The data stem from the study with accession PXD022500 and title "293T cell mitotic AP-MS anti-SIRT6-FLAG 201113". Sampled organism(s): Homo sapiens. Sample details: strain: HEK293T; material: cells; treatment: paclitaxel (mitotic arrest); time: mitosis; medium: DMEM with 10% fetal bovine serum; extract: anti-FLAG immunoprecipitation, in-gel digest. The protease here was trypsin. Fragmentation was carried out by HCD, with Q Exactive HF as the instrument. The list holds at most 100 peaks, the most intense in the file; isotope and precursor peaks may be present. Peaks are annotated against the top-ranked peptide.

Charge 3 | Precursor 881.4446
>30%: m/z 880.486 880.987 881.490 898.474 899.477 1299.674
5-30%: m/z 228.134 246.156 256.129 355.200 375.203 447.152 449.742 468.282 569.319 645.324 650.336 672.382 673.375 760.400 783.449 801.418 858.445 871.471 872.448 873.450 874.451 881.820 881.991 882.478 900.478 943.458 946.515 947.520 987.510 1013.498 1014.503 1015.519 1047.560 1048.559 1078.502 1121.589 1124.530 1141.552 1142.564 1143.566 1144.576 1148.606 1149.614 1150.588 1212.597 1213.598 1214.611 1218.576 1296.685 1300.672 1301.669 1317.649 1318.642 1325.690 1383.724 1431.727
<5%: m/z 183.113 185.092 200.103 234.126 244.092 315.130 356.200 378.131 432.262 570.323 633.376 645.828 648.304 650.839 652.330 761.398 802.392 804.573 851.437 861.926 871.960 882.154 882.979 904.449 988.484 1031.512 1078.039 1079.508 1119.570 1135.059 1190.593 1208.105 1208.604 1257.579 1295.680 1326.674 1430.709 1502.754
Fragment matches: 246.156 y2 | 672.382 y6 | 801.418 y7 | 898.474 y8 | 449.742 y8(2+) | 1013.498 y9 | 1141.552 y10 | 1212.597 y11 | 1325.690 y12 | 1078.039 y19(2+) | 1208.105 y21(2+) | 228.134 b2 | 375.203 b3 | 1218.576 b10 | 1317.649 b11 | 1430.709 b12 | 1124.530 y10-NH3 | 904.449 b8-NH3 | 1190.593 b21-NH3(2+) | 200.103 internal-QA | 244.092 internal-QD | 315.130 internal-AQD | 899.477 y8 M+1 | 900.478 y8 M+2 | 1014.503 y9 M+1 | 1142.564 y10 M+1 | 1143.566 y10 M+2 | 1208.604 y21(2+) M+1 | 1213.598 y11 M+1 | 1214.611 y11 M+2 | 1318.642 b11 M+1
Sequence: LNFLYQAAHC[Carbamidomethyl]VLAQDPENQALAR
Posterior probability: 0.99
Modifications: carbamidomethylation on C10 | Chemical formula: C116H180N34O35S | Calculated mass: 2641.3071 Da | Matched intensity: 40% | Protein match: Ribonuclease P protein subunit p21 (RPP21, Q9H633) | Location: 14-36 | Order not fixed by the main ion series: L1-N2, Y5-C10, N18-L21, A22-R23